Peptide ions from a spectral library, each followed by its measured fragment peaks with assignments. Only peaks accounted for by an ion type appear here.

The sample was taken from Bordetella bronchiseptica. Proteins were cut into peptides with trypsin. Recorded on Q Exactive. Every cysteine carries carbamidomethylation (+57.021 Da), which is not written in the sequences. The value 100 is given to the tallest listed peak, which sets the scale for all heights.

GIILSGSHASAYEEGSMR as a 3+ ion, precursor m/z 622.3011
102.055,5 Imm-E | 104.053,5 Imm-M | 110.072,50 Imm-H |
112.088,4 Imm-R-NH3 | 136.076,21 Imm-Y | 143.118,100 a2 |
145.061,2 internal SG | 158.093,4 y1-NH3 | 171.113,39 b2 |
173.129,13 internal LS-CO | 175.119,18 y1 | 181.108,4 internal HA-CO |
197.103,5 internal SH-CO | 199.181,25 internal II-CO | 201.124,5 internal LS |
207.087,2 internal SH-H2O | 209.104,14 internal HA | 225.098,9 internal SH |
227.175,7 internal II | 240.134,3 internal LSG-H2O | 258.145,3 internal LSG |
265.118,2 internal YE-CO | 282.121,8 internal GSH | 284.197,28 b3 |
289.133,4 y2-NH3 | 293.113,3 internal YE | 296.136,6 internal SHA |
306.160,3 y2 | 353.158,4 internal GSHA | 369.152,10 internal SGSH |
393.189,3 y3 | 433.191,2 y4-NH3 | 450.214,28 y4 |
561.245,3 y5-H2O | 562.233,2 y5-NH3 | 579.256,20 y5 |
610.262,2 y11-H2O++ | 619.268,6 y11++ | 662.786,2 y12++ |
690.289,2 y6-H2O | 691.288,4 y13++ | 708.296,16 y6 |
725.807,3 y14-H2O++ | 726.307,3 y14-H2O++ M+1 | 734.813,14 y14++ |
782.847,2 y15-NH3++ | 791.352,8 y15++ | 847.894,4 y16++ |
871.363,19 y7 | 942.402,15 y8 | 994.533,2 b11 |
1011.423,4 y9-H2O | 1029.431,54 y9 | 1082.453,3 y10-H2O |
1100.468,41 y10 | 1237.525,5 y11 | 1381.589,2 y13 |
1468.616,3 y14
Reliability: confident

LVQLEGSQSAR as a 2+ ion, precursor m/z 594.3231
101.072,66 Imm-Q | 102.056,33 Imm-E | 112.087,11 Imm-R-NH3 |
158.093,12 y1-NH3 | 175.119,46 y1 | 185.165,100 a2 |
213.160,30 b2 | 333.188,12 y3 | 341.218,31 b3 |
461.249,7 y4 | 479.241,16 y9-H2O++ | 548.277,8 y5 |
605.302,58 y6 | 734.344,64 y7 | 847.424,44 y8 |
957.472,8 y9-H2O | 958.462,17 y9-NH3 | 975.486,50 y9
Reliability: confident

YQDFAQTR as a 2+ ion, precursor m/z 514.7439
101.071,3 Imm-Q | 112.087,1 Imm-R-NH3 | 120.081,10 Imm-F |
136.076,100 Imm-Y | 158.093,4 y1-NH3 | 175.119,10 y1 |
200.103,1 internal AQ | 235.108,3 internal DF-CO | 244.094,3 internal QD |
259.140,2 y2-NH3 | 263.103,3 internal DF | 264.134,1 a2 |
275.102,5 b2-NH3 | 276.167,4 y2 | 292.130,6 b2 |
334.139,2 internal DFA | 387.198,3 y3-NH3 | 390.130,1 b3-NH3 |
404.225,5 y3 | 407.157,2 b3 | 424.208,2 y7-H2O++ |
458.236,1 y4-NH3 | 475.263,9 y4 | 622.331,20 y5 |
719.343,1 y6-H2O | 720.332,2 y6-NH3 | 737.358,37 y6 |
848.390,11 y7-NH3 | 865.418,6 y7
Reliability: confident